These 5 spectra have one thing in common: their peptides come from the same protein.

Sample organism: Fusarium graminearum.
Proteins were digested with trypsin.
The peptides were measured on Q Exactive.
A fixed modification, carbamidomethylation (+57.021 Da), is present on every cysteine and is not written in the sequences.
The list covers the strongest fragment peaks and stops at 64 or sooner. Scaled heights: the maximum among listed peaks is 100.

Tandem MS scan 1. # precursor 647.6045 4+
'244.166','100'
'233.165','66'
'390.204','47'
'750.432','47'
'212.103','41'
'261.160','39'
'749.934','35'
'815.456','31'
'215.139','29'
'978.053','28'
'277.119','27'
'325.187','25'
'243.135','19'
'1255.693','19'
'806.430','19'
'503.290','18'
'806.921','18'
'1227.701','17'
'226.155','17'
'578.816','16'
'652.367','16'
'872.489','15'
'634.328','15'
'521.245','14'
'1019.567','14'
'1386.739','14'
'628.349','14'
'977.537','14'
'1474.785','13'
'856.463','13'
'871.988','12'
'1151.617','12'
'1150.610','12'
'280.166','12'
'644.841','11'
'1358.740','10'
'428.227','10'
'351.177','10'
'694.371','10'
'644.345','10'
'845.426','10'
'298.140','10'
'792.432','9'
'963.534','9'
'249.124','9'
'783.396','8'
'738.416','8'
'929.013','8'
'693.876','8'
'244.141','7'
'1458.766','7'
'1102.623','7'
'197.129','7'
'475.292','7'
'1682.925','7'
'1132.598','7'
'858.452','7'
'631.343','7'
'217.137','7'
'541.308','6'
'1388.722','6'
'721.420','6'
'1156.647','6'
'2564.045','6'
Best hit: LFEIMPNIMGALRPIYFTHVPK
Certainty: confident
Close rivals: -
Interpreted peaks:
mz,ion
244.166,y(2)
233.165,a(2)
390.204,b(3)
750.432,y(13)^2+ iso1
212.103,int PN
261.160,b(2)
749.934,y(13)^2+
815.456,y(14)^2+
215.139,int EI-CO
277.119,int FE
325.187,int PNI
243.135,int EI
503.290,b(4)
226.155,y(2)-H2O
872.489,y(15)^2+ iso1
634.328,b(5)
521.245,int FEIM
977.537,y(17)^2+
871.988,y(15)^2+
845.426,b(7)
792.432,b(14)^2+
249.124,int FT
929.013,y(16)^2+
197.129,int VP
475.292,a(4)
721.420,y(12)^2+

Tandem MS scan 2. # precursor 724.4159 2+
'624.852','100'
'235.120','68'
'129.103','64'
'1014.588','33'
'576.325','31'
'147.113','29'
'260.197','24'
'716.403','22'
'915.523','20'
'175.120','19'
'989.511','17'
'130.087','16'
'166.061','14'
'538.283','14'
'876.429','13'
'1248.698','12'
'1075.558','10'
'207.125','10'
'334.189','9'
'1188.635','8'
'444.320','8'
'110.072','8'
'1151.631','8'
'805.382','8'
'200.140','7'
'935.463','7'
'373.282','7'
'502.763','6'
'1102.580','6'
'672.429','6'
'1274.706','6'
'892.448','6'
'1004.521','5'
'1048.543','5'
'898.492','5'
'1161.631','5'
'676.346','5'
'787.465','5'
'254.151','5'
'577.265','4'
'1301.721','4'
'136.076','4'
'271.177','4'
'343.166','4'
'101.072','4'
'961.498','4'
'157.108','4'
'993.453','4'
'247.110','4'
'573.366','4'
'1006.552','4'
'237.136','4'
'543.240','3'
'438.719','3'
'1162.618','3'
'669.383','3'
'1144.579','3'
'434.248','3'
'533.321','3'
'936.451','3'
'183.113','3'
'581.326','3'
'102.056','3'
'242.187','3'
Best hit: AKPHVQDVEALLK
Certainty: confident
Close rivals: -
Interpreted peaks:
mz,ion
624.852,y(11)^2+
235.120,int PH
129.103,y(1)-H2O
1014.588,y(9)
576.325,y(10)^2+
147.113,y(1)
260.197,y(2)
915.523,y(8)
130.087,y(1)-NH3
538.283,b(10)^2+
1248.698,y(11)
1075.558,b(10)
207.125,int PH-CO
334.189,int PHV
1188.635,b(11)
444.320,y(4)
110.072,imm(H)
1151.631,y(10)
200.140,b(2)
373.282,y(3)
502.763,b(9)^2+
672.429,y(6)
1004.521,b(9)
898.492,y(8)-NH3
676.346,int PHVQDV
787.465,y(7)
1301.721,b(12)
101.072,imm(Q)
573.366,y(5)
237.136,int HV
434.248,b(4)
533.321,b(5)
183.113,b(2)-NH3
102.056,imm(E)
242.187,y(2)-H2O

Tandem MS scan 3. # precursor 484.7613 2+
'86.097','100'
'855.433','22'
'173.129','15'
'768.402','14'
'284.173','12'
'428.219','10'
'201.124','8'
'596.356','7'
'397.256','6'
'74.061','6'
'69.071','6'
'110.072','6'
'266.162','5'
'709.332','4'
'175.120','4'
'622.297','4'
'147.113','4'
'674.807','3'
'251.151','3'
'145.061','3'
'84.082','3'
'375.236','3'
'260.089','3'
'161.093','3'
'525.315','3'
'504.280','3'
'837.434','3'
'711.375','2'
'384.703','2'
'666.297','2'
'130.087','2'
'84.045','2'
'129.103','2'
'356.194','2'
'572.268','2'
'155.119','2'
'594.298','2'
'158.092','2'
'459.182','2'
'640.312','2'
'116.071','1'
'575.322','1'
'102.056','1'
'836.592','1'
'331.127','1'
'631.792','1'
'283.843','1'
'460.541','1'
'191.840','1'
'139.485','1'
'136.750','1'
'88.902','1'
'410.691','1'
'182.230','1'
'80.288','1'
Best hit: ISGDAQLHK
Certainty: confident
Close rivals: -
Interpreted peaks:
mz,ion
86.097,imm(L/I)
855.433,y(8)
173.129,a(2)
768.402,y(7)
284.173,y(2)
428.219,y(8)^2+
201.124,b(2)
596.356,y(5)
397.256,y(3)
110.072,imm(H)
266.162,y(2)-H2O
147.113,y(1)
251.151,int LH
145.061,int SG
84.082,imm(K-NH3)
260.089,int SGD
525.315,y(4)
711.375,y(6)
384.703,y(7)^2+
130.087,y(1)-NH3
84.045,imm(Q-NH3)
129.103,y(1)-H2O
356.194,y(6)^2+
572.268,b(6)
331.127,int SGDA

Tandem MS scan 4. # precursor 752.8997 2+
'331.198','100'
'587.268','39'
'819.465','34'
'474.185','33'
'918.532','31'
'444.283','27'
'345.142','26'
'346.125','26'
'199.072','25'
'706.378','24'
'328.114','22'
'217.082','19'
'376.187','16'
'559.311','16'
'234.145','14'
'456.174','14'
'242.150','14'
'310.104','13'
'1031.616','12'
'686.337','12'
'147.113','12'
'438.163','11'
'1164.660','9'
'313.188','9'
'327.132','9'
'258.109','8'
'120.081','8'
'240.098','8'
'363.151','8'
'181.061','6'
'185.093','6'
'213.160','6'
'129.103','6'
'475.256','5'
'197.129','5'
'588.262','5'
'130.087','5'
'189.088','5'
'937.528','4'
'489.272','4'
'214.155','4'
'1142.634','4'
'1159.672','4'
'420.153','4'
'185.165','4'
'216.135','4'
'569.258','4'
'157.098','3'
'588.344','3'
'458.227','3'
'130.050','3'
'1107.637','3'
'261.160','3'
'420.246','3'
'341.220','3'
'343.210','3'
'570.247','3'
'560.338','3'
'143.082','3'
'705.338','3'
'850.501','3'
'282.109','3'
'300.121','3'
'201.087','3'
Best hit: (ac)-SSEQLVLFDLPSK
Certainty: confident
Close rivals: -
Interpreted peaks:
mz,ion
331.198,y(3)
587.268,b(5)
819.465,y(7)
474.185,b(4)
918.532,y(8)
444.283,y(4)
345.142,int SEQ
346.125,b(3)
199.072,b(2)-H2O
706.378,y(6)
328.114,b(3)-H2O
217.082,b(2)
376.187,int LFD
559.311,y(5)
234.145,y(2)
456.174,b(4)-H2O
242.150,int QL
1031.616,y(9)
686.337,b(6)
147.113,y(1)
313.188,y(3)-H2O
327.132,int SEQ-H2O
258.109,int EQ
120.081,imm(F)
240.098,int EQ-H2O
185.093,int PS
213.160,int LV
129.103,y(1)-H2O
475.256,int VLFD
130.087,y(1)-NH3
189.088,a(2)
489.272,int LFDL
214.155,int QL-CO
1159.672,y(10)
185.165,int LV-CO
216.135,y(2)-H2O
569.258,b(5)-H2O
157.098,int PS-CO
458.227,int SEQL
130.050,b(1)
261.160,int LF
341.220,int QLV
570.247,b(5)-NH3

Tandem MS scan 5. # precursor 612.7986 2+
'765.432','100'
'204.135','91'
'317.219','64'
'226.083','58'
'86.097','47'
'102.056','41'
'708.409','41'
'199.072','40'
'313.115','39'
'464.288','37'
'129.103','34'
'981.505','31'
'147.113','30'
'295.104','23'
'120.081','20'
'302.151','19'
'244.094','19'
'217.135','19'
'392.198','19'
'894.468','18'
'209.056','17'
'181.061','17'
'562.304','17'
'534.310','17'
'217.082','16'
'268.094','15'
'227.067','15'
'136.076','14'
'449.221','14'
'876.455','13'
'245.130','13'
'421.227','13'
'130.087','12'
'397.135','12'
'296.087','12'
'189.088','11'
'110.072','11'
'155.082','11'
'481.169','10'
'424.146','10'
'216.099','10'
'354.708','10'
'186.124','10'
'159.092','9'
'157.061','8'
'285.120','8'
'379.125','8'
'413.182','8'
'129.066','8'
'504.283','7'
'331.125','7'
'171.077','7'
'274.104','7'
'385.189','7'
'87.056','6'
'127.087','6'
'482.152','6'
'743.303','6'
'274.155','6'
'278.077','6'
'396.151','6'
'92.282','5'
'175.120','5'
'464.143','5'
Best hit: ENSEGPFFLGK
Certainty: confident
Close rivals: -
Interpreted peaks:
mz,ion
765.432,y(7)
204.135,y(2)
317.219,y(3)
226.083,b(2)-H2O
86.097,imm(L/I)
102.056,a(1)
708.409,y(6)
199.072,int SE-H2O
313.115,b(3)-H2O
464.288,y(4)
129.103,y(1)-H2O
981.505,y(9)
147.113,y(1)
120.081,imm(F)
302.151,int GPF
244.094,b(2)
217.135,int PF-CO
392.198,int PFF
894.468,y(8)
562.304,int PFFLG
217.082,int SE
227.067,b(2)-NH3
449.221,int GPFF
245.130,int PF
130.087,y(1)-NH3
189.088,int SE-CO
155.082,int GP
216.099,a(2)
354.708,y(6)^2+
186.124,y(2)-H2O
331.125,b(3)
274.104,int SEG
87.056,imm(N)
127.087,int GP-CO
743.303,b(7)-H2O

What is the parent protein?
Uncharacterized protein (FUG_LOCUS541854, A0A2H3H9H9, Gibberella zeae).

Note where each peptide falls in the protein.
SSEQLVLFDLPSK (2-14), LFEIMPNIMGALRPIYFTHVPK (106-127), AKPHVQDVEALLK (165-177), ENSEGPFFLGK (178-188), ISGDAQLHK (216-224).

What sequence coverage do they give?
They account for 68 of the protein's 239 residues (28%).